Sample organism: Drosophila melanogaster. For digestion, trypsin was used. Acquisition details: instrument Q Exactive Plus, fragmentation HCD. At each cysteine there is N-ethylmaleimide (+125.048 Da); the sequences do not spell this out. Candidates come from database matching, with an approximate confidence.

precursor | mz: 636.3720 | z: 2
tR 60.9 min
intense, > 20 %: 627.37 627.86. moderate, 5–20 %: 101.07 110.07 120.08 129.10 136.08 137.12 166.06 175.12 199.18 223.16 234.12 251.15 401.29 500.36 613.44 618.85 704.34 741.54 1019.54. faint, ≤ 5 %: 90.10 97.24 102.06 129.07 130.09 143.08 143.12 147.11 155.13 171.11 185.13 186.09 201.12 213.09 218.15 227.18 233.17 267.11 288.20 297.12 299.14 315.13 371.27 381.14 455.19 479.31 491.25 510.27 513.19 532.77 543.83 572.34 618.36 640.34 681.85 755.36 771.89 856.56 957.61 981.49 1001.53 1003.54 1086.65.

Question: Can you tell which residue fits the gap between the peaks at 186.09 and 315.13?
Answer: gap=129.04; residue=glutamate (E); residue mass=129.04

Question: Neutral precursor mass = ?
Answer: It is 1270.729 Da, since (m/z − 1.00728) × 2 gives that value.

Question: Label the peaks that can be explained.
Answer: 175.12 is y1; 288.20 is y2; 401.29 is y3; 500.36 is y4; 613.44 is y5; 741.54 is y6; 371.27 is y6++; 856.56 is y7; 957.61 is y8; 479.31 is y8++; 1086.65 is y9; 543.83 is y9++; 572.34 is y10++; 186.09 is b2; 315.13 is b3; 297.12 is b3-H2O; 513.19 is b5-H2O; 755.36 is b7-NH3; 101.07 is a1; 627.37 is parent-H2O++; 627.86 is parent-NH3++; 199.18 is internal LI-CO; 227.18 is internal LI; 102.06 is imm(E)

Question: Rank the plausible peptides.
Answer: QGETDKIVLIR
Conf.: 0.99